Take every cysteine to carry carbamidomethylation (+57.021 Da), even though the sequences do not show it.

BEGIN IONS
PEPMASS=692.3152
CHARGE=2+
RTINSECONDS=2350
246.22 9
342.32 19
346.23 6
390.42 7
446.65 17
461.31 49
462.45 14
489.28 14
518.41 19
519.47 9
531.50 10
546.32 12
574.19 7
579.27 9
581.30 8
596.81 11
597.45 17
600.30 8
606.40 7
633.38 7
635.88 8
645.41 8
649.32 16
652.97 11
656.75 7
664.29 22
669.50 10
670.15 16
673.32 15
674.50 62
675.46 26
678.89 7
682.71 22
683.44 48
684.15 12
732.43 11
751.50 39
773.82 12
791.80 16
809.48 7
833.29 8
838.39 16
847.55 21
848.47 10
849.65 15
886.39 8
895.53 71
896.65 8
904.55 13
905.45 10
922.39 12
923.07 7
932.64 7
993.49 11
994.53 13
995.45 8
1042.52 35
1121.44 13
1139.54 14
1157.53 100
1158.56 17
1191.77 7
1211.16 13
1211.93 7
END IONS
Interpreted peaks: y2 +AR (246.22) | y5 +CEE (664.29) | y6 +S (751.50) | y7 +S (838.39) | y8 +G (895.53) | y9 +F (1042.52) | y10 +D (1157.53) | y10 2+ (579.27) | y11 2+ +I (635.88) | b3 +IID (342.32) | b4 +F (489.28) | b5 +G (546.32) | b6 +S (633.38) | y10-H2O (1139.54) | a4 (461.31) | a5 (518.41) | parent-H2O 2+ (683.44) | y8 13C (896.65) | y10 13C (1158.56)
Likeliest peptide: IIDFGSSCEEAR
Est. probability: 99%
Precursor mass error: +1.6 ppm; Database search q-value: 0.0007; Protein match: Dual specificity protein kinase YAK1 (YAK1, P14680); Protein's organism: Saccharomyces cerevisiae; Observed mass: 1382.616 Da; Order taken from the database: C8-E10, A11-R12

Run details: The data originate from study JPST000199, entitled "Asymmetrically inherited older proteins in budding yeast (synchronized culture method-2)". The sample was prepared from Saccharomyces cerevisiae. Digestion enzyme: trypsin. The peptides were measured on LTQ Orbitrap. MS2 resolution: low (0.5 m/z tolerance).